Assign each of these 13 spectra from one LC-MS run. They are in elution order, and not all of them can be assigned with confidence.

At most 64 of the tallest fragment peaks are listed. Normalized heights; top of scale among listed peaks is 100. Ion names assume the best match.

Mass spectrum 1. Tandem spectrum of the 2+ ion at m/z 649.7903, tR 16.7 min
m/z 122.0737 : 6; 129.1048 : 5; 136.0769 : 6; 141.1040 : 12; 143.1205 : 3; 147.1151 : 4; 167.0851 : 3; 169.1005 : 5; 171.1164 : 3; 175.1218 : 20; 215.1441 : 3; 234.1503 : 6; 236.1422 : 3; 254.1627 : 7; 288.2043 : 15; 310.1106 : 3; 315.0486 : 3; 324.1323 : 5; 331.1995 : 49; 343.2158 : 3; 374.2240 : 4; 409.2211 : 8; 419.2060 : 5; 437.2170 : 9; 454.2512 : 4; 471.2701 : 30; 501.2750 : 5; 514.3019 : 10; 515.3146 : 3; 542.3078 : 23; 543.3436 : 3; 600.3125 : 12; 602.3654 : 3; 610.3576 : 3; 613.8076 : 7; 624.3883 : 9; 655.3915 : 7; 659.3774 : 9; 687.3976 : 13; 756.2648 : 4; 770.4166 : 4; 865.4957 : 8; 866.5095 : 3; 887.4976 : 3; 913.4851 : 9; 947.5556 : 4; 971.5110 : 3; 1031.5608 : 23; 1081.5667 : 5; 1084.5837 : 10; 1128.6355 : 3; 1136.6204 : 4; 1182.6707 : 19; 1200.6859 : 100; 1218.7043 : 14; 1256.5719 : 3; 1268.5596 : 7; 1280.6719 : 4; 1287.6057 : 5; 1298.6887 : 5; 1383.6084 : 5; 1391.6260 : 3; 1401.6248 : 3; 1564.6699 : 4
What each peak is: -
Hits: no reliable match

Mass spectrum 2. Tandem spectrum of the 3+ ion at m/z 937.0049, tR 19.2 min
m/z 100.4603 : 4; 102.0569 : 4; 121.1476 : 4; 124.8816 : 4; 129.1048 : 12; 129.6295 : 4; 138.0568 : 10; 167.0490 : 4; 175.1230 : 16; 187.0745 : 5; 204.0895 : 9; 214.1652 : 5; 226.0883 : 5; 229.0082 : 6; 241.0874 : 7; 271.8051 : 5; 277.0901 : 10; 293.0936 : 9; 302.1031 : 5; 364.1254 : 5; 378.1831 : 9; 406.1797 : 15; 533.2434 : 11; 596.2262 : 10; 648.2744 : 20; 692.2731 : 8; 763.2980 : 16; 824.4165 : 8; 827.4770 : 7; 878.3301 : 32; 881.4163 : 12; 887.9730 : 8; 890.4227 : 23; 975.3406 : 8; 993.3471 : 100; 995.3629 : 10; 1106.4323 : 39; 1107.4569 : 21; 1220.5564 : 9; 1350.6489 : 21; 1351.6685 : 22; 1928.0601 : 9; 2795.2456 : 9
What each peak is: y8 at 993.3471, y9 at 1106.4323, y6 at 763.2980, b2 at 277.0901, y8-18 at 975.3406
Hits:
1. M(+15.99)ES(+79.97)EAGADDSAEEGDLLDDDDNEDR | 0.40
2. M(+15.99)ESEAGADDS(+79.97)AEEGDLLDDDDNEDR | 0.20

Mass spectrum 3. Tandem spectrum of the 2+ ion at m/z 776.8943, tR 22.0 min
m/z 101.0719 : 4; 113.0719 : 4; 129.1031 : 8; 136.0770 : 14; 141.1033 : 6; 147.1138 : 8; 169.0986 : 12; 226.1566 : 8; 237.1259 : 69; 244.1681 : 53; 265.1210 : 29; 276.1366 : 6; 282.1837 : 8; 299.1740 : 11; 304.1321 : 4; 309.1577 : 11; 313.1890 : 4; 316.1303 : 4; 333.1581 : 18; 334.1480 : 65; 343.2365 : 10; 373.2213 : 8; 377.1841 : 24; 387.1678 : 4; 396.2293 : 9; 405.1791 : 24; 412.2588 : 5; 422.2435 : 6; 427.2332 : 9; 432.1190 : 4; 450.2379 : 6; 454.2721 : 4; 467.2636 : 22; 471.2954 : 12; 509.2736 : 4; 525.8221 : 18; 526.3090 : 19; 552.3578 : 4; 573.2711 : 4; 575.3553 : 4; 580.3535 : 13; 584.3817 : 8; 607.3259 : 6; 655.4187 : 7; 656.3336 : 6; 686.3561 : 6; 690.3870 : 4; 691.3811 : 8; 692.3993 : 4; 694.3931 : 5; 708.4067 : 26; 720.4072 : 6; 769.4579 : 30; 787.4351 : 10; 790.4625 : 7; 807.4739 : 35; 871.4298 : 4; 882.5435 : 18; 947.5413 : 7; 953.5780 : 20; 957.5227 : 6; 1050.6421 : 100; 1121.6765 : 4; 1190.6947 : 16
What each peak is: -
Hits: no confident match

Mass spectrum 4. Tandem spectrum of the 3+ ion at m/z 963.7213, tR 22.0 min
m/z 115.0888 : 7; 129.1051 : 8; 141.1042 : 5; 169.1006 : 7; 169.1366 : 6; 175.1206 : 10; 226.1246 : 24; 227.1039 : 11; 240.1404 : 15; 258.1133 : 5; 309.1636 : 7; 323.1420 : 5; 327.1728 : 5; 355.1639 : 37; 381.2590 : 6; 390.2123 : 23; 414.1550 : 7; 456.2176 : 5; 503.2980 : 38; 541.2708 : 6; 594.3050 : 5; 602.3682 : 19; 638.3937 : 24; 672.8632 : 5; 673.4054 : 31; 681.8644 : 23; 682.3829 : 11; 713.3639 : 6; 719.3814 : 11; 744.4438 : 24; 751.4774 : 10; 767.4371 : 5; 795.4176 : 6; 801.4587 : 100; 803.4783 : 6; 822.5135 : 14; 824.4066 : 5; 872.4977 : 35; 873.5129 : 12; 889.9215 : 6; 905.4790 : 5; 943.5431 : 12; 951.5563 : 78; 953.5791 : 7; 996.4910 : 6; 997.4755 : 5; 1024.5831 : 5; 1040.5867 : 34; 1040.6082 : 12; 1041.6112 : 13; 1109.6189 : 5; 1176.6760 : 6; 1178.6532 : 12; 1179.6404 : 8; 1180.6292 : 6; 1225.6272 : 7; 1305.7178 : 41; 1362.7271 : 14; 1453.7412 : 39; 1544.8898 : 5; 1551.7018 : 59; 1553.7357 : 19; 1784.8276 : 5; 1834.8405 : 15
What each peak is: -
Hits: not identified

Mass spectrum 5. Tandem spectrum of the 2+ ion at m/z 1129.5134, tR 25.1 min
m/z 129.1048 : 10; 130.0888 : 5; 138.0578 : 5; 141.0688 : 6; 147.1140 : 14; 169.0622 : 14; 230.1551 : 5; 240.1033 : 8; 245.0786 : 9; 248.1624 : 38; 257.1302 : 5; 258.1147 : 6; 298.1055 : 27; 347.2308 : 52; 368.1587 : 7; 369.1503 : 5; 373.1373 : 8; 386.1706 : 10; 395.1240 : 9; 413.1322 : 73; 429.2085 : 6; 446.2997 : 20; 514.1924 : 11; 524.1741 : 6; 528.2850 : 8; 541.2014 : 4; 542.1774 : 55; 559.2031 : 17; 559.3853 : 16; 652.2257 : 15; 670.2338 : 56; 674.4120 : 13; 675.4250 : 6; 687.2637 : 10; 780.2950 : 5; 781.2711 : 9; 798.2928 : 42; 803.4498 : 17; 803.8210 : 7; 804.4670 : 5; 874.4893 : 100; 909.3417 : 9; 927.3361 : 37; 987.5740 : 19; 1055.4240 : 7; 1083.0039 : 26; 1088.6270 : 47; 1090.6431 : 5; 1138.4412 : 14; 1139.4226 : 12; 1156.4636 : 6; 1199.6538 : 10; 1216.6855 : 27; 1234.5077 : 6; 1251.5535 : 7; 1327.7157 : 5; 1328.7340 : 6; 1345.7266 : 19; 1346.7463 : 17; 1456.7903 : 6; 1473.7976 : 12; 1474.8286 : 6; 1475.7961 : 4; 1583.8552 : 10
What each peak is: -
Hits: unassigned

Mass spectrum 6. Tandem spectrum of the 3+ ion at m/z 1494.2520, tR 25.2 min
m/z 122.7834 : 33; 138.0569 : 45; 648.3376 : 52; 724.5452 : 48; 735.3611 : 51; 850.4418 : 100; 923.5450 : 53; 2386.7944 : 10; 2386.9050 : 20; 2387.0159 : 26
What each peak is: -
Hits: no peptide assigned

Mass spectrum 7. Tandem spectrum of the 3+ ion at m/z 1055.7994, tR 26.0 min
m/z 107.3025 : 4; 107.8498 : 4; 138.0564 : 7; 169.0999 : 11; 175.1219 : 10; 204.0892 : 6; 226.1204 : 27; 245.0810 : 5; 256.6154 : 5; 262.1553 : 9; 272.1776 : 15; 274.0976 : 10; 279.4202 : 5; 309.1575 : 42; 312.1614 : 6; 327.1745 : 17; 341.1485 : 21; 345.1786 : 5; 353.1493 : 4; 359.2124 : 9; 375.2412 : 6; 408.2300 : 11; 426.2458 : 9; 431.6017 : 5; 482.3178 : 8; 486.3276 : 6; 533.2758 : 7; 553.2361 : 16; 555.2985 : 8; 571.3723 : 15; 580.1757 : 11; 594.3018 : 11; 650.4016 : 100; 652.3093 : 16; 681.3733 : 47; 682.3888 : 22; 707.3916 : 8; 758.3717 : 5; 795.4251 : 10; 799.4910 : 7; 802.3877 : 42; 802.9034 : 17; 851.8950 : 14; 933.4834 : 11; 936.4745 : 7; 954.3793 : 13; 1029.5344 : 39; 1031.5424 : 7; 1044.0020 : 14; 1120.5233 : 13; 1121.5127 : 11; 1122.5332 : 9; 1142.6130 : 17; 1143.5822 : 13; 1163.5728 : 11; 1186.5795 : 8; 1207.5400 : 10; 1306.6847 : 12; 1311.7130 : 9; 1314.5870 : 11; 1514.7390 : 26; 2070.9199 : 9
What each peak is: -
Hits: none found

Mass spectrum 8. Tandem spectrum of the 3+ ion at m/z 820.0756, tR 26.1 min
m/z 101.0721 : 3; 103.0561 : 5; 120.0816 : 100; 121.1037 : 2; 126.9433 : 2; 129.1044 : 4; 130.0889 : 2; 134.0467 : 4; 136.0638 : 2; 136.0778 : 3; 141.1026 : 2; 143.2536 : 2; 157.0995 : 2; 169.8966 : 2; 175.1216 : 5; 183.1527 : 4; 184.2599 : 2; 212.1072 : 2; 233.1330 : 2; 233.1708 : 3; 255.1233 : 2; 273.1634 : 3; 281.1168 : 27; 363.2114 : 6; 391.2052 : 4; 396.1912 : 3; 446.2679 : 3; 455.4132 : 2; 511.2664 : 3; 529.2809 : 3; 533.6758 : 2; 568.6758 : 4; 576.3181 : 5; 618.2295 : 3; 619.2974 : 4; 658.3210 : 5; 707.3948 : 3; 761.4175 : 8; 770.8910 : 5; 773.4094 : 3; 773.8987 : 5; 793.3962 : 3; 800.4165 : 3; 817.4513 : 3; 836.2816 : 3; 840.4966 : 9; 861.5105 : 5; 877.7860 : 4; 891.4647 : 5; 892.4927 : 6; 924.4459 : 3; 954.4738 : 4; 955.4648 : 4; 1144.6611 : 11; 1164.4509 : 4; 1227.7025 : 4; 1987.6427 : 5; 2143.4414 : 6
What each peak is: -
Hits: no peptide assigned

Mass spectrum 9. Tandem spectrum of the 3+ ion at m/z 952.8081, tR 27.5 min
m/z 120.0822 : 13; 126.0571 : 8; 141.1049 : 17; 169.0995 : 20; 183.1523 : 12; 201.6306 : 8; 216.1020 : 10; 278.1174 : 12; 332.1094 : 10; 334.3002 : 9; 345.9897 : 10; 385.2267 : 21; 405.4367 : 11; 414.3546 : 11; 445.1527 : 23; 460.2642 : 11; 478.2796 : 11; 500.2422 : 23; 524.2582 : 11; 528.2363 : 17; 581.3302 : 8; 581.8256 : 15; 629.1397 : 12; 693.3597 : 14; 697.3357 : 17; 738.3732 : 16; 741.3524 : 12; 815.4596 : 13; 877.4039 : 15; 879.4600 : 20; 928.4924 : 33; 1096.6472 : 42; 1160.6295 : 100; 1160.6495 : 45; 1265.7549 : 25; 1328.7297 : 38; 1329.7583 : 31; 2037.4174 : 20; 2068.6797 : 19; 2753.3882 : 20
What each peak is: y10 at 1160.6295, y12 at 1328.7297, y7 at 879.4600, b7-98 at 693.3597, b2 at 216.1020
Hits:
1. SQPS(+79.97)PTLPLPVGGGC(+57.02)PAPALTEEM(+15.99)LLK | 0.45
2. S(+79.97)QPSPTLPLPVGGGC(+57.02)PAPALTEEM(+15.99)LLK | 0.10
3. SQPSPT(+79.97)LPLPVGGGC(+57.02)PAPALTEEM(+15.99)LLK | 0.05

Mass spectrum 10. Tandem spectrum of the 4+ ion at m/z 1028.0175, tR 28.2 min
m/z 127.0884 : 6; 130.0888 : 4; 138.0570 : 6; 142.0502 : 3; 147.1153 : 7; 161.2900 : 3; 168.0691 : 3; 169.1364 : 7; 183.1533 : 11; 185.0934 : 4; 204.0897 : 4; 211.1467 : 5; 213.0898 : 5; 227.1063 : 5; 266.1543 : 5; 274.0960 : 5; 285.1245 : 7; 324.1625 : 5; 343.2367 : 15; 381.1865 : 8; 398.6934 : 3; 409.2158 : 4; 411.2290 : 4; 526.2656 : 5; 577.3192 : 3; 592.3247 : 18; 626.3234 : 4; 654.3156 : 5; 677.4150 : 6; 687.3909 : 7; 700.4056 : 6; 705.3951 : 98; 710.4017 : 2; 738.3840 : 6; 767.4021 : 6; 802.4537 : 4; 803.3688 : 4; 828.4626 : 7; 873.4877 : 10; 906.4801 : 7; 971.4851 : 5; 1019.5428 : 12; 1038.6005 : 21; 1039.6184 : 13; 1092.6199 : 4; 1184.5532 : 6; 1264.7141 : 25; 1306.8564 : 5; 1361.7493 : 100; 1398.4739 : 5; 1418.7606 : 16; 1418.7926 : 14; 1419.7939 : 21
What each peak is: -
Hits: no peptide assigned

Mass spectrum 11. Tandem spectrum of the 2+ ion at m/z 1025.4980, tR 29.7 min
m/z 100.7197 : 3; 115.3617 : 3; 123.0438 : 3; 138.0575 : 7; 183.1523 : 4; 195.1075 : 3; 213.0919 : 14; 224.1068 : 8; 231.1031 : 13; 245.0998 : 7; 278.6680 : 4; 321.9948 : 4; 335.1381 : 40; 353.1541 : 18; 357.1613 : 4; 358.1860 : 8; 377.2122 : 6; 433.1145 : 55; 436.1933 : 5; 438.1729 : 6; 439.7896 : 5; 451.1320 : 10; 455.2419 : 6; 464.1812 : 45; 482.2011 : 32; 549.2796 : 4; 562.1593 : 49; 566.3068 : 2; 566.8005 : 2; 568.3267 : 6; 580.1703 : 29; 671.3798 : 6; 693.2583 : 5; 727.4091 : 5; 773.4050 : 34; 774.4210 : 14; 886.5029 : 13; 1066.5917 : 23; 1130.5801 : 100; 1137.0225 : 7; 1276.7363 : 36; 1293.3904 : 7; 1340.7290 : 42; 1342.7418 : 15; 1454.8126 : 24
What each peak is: y10 at 1130.5801, y12 at 1340.7290, y7 at 773.4050, b5-17 at 580.1703, y10-64 at 1066.5917, y8 at 886.5029, b4-17 at 451.1320, int. LPM(+15.99) at 358.1860, y3 at 377.2122, y13^2 at 727.4091, b6-17 at 693.2583
Hits:
1. QSAT(+79.97)EIPLPM(+15.99)LPLADTEK | 0.55
2. QS(+79.97)ATEIPLPM(+15.99)LPLADTEK | 0.35

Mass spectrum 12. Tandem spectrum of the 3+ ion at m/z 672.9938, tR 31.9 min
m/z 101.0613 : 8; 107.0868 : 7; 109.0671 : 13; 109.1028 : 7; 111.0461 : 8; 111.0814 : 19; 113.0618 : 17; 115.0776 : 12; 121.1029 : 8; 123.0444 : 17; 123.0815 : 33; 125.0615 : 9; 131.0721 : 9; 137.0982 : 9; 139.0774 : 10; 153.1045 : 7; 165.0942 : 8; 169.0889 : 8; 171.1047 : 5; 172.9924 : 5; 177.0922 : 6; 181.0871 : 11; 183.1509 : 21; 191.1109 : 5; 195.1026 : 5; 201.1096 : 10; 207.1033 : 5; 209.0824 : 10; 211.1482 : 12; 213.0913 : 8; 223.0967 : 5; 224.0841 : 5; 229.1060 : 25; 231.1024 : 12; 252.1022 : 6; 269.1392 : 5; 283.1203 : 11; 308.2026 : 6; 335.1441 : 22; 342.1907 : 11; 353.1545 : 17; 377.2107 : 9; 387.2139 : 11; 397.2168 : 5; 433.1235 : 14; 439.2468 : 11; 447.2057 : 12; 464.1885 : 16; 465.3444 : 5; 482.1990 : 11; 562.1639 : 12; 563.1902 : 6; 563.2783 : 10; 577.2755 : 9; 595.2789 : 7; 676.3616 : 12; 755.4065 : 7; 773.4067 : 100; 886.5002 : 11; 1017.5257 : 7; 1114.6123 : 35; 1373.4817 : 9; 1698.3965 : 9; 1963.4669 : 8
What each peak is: y7 at 773.4067, y10 at 1114.6123, b4-98 at 353.1545, b4-18 at 433.1235, b5-18 at 562.1639, y6 at 676.3616, y8 at 886.5002, b5-98 at 482.1990, y7^2 at 387.2139, int. LPM at 342.1907, int. PLPM at 439.2468, y5 at 563.2783, y3 at 377.2107, b6-98 at 595.2789, y9 at 1017.5257, y7-18 at 755.4065, int. PLP at 308.2026, b3-98 at 252.1022, int. PLAD at 397.2168
Hits:
1. (-17.03)-QS(+79.97)ATEIPLPMLPLADTEK | 0.85
2. (-17.03)-QSAT(+79.97)EIPLPMLPLADTEK | 0.05

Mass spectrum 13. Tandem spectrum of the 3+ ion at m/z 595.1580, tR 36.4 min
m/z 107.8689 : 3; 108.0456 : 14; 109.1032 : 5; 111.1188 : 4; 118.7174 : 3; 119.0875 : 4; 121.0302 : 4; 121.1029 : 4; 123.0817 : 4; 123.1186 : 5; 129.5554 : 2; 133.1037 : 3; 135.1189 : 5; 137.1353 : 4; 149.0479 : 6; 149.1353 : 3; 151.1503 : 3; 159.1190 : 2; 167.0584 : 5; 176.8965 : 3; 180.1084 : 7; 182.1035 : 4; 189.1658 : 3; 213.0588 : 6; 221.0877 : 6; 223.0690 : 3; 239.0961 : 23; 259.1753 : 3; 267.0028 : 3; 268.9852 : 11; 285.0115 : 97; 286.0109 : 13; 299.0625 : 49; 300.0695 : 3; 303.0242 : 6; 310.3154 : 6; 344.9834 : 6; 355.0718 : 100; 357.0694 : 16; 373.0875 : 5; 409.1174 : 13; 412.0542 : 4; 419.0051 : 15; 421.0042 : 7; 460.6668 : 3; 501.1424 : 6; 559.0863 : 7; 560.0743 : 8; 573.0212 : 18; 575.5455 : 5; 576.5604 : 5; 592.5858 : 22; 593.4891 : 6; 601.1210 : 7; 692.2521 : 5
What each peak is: -
Hits: unassigned

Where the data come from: The material is from Mus musculus. The study asks how T cell receptor, TGF-beta receptor and IL-6 receptor signals combine to shape early kinase signalling during regulatory T cell versus Th17 induction. D10.G4.1 mouse CD4+ T cells were left unactivated or stimulated for 10 min with combinations of CD3/CD28 beads, TGF-beta1 and IL-6 (four biological replicates), and phosphopeptides were quantified label-free. Sample conditions: strain: D10.G4.1 T cell line; material: CD4+ T cells; time: 10 min; medium: RPMI 1640 with 10% fetal bovine serum and IL-2; extract: Fe-NTA phosphopeptide enrichment of tryptic digest. Digest: trypsin. The mass spectrometer was Q Exactive HF.